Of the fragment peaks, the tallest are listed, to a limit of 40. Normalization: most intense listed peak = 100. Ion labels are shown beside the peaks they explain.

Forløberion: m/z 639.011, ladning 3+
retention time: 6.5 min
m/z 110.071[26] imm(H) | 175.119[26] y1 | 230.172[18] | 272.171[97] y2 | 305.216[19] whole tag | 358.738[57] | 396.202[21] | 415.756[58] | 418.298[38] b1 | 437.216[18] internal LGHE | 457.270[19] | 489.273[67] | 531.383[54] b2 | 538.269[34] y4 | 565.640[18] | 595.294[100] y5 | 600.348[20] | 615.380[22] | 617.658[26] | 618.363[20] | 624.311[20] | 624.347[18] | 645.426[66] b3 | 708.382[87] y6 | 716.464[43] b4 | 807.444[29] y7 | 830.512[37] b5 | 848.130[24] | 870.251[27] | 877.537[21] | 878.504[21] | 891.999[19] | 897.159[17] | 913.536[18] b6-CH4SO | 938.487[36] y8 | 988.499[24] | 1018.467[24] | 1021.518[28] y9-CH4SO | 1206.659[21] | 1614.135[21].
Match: [TMTpro]-LINANM[Oxidation]MVLGHEPR
Reliability: 99%
Modified residues: a TMTpro tag on the N-terminus and oxidation on M6 | Chemical formula: C76[13C]7H140N22[15N]2O23S2 | Calculated monoisotopic mass: 1914.0140 Da | Explained intensity: 56% | From protein: 26S proteasome non-ATPase regulatory subunit 14 (PSMD14, O00487) | Neutral mass: 1914.011 Da

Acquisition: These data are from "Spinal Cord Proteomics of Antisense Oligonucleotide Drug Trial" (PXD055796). Species of origin: Homo sapiens. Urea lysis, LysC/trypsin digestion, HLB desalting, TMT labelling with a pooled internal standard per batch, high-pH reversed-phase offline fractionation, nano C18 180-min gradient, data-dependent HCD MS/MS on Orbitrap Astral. The sample: run type: fraction series; material: spinal cord tissue; extract: high-pH reversed-phase peptide fraction; fraction: 06. Proteins were cut into peptides with trypsin. Fragmentation: HCD; instrument: Orbitrap Astral.